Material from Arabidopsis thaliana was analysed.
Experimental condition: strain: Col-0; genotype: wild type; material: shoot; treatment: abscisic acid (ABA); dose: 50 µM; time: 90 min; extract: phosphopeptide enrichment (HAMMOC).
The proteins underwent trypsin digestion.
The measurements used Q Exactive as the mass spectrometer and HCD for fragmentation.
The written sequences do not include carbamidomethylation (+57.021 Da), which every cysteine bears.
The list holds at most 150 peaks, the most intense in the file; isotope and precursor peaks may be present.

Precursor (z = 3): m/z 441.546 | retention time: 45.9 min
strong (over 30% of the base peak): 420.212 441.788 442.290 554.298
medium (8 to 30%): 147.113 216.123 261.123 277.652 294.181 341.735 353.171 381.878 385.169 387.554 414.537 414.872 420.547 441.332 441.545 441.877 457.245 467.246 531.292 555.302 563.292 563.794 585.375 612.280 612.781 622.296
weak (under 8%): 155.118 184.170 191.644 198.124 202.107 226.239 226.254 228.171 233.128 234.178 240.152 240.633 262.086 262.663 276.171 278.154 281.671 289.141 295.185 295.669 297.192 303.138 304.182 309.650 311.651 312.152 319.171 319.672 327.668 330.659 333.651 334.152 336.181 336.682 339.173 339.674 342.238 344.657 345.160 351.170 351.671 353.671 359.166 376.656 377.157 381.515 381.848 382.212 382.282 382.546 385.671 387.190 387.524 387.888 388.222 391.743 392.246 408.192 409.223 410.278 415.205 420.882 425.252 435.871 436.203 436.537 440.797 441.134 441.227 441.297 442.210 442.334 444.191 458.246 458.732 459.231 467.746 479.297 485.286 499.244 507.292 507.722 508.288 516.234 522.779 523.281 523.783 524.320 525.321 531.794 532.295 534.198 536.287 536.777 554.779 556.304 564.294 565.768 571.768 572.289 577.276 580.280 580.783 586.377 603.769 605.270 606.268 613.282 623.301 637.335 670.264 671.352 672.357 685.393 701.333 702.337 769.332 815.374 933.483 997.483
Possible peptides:
#1 VKS(+79.97)INM(+15.99)PYFK, probability 99%
Modifications: phosphorylation on S3 and oxidation on M6
Calculated mass: 1321.6142 Da
Matched intensity: 47%
Bond coverage: 8 of 9
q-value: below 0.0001
Neutral mass: 1321.616 Da
Order not shown by the fragments: S3-I4
Peak labels: 147.11 = y1 | 228.17 = b2 | 233.13 = PY-CO internal | 261.12 = PY internal | 262.09 = NM(+15.99) internal | 262.66 = b5-H3PO4(2+) | 276.17 = y2-H2O | 277.65 = y4(2+) | 278.15 = y4(2+) M+1 | 294.18 = y2 | 295.19 = y2 M+1 | 297.19 = b3-H3PO4 | 303.14 = b5-NH3(2+) | 311.65 = b5(2+) | 312.15 = b5(2+) M+1 | 319.17 = y5-CH4SO(2+) | 319.67 = y5-CH4SO(2+) M+1 | 336.18 = b6-H3PO4(2+) | 336.68 = b6-H3PO4(2+) M+1 | 351.17 = y5(2+) | 351.67 = y5(2+) M+1 | 376.66 = b6-NH3(2+) | 377.16 = b6-NH3(2+) M+1 | 385.17 = b6(2+) | 385.67 = b6(2+) M+1 | 408.19 = y6(2+) | 410.28 = b4-H3PO4 | 420.21 = precursor-CH4SO(3+) | 420.55 = precursor-CH4SO(3+) M+1 | 420.88 = precursor-CH4SO(3+) M+2 | 435.87 = precursor-NH3(3+) | 436.20 = precursor-NH3(3+) M+1 | 436.54 = precursor-NH3(3+) M+2 | 441.55 = precursor(3+) | 441.88 = precursor(3+) M+1 | 442.21 = precursor(3+) M+2 | 457.25 = y3 | 458.25 = y3 M+1 | 499.24 = y8-H3PO4(2+) | 524.32 = b5-H3PO4 | 525.32 = b5-H3PO4 M+1 | 536.29 = y4-H2O | 554.30 = y4 | 555.30 = y4 M+1 | 556.30 = y4 M+2 | 563.29 = y9-H3PO4(2+) | 563.79 = y9-H3PO4(2+) M+1 | 564.29 = y9-H3PO4(2+) M+2 | 580.28 = y9-CH4SO(2+) | 580.78 = y9-CH4SO(2+) M+1 | 603.77 = y9-NH3(2+) | 605.27 = b5-NH3 | 606.27 = b5-NH3 M+1 | 612.28 = y9(2+) | 612.78 = y9(2+) M+1 | 613.28 = y9(2+) M+2 | 622.30 = b5 | 623.30 = b5 M+1 | 637.34 = y5-CH4SO | 671.35 = b6-H3PO4 | 672.36 = b6-H3PO4 M+1 | 701.33 = y5 | 702.34 = y5 M+1 | 769.33 = b6 | 815.37 = y6 | 997.48 = y8-H3PO4